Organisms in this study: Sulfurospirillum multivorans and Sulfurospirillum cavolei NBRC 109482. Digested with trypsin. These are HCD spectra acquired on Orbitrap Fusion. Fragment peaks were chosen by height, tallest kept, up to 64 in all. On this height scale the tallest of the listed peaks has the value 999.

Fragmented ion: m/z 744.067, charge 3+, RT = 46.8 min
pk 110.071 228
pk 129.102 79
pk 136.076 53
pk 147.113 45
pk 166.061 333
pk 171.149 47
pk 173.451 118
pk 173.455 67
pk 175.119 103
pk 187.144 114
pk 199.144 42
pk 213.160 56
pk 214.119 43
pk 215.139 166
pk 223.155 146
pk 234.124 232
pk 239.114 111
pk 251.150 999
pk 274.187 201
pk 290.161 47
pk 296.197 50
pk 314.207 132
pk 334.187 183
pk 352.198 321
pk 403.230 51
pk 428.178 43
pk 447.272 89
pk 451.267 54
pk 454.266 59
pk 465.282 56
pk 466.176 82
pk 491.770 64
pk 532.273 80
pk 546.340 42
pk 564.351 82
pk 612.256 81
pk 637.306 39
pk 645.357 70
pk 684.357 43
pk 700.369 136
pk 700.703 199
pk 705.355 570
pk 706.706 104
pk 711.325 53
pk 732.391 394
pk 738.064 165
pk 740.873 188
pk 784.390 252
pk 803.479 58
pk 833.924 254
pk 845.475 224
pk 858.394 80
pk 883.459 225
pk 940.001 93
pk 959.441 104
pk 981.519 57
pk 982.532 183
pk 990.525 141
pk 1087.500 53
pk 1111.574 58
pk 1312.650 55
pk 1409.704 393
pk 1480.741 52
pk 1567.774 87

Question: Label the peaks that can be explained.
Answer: 175.119 = y1 +R, 274.187 = y2 +V, 403.230 = y3 +E, 532.273 = y4 +E, 645.357 = y5 +I, 732.391 = y6 +S, 845.475 = y7 +L, 982.532 = y8 +H, 491.770 = y8 2+, 1111.574 = y9 +E, 1312.650 = y11 +SN, 1409.704 = y12 +P, 705.355 = y12 2+, 1480.741 = y13 +A, 740.873 = y13 2+, 1567.774 = y14 +S, 784.390 = y14 2+, 833.924 = y15 2+ +V, 883.459 = y16 2+ +V, 940.001 = y17 2+ +I, 990.525 = y18 2+ +T, 251.150 = b2 +IH, 352.198 = b3 +T, 465.282 = b4 +I, 564.351 = b5 +V, 981.519 = y18-H2O 2+, 334.187 = b3-H2O, 447.272 = b4-H2O, 546.340 = b5-H2O, 803.479 = b8-H2O, 684.357 = b13-H2O 2+, 223.155 = a2, 738.064 = parent-H2O 3+, 171.149 = int VV-CO, 187.144 = int TI-CO, 199.144 = int VV, 213.160 = int IV, 215.139 = int TI, 239.114 = int HT, 296.197 = int TIV-H2O, 314.207 = int TIV, 428.178 = int PSNE, 451.267 = int HTIV, 110.071 = H immonium

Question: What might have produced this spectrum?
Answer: IHTIVVSAPSNEHLSIEEVR (confident, 99%)

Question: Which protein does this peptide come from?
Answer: Methionine adenosyltransferase (metK, A0AA86E0B5, Sulfurospirillum multivorans), residues 196 to 215.

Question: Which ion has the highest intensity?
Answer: m/z 251.150: b2, the first 2 residues (IH), charge 1+.

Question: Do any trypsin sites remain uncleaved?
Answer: The peptide contains none.